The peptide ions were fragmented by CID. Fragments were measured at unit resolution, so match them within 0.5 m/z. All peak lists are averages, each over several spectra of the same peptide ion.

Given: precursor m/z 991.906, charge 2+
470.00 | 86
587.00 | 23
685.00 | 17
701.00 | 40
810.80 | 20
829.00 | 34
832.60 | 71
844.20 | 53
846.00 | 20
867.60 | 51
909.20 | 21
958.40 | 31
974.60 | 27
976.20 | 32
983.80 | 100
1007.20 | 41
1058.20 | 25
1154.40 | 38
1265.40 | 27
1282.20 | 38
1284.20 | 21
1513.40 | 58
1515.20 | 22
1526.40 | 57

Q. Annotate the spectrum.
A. {"y(3)": 470.00, "b(6)": 701.00, "y(12)++": 832.60, "y(6)": 844.20, "y(13)++": 867.60, "y(14)-H2O++": 909.20, "b(8)": 976.20, "precursor-NH3++": 983.80, "y(7)": 1007.20, "y(8)": 1154.40, "y(9)-NH3": 1265.40, "y(9)": 1282.20, "b(12)": 1513.40, "y(11)": 1526.40}

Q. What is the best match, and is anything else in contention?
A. FTAHEDQFYC[+57.0215]VDC[+57.0215]YK
Est. probability: 99%

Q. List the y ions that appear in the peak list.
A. y3, y6, y7, y8, y9, y11, y12 and y13.

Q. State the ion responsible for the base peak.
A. m/z 983.80, ion precursor-NH3++, the whole peptide after loss of ammonia.

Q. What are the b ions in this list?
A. b6, b8 and b12.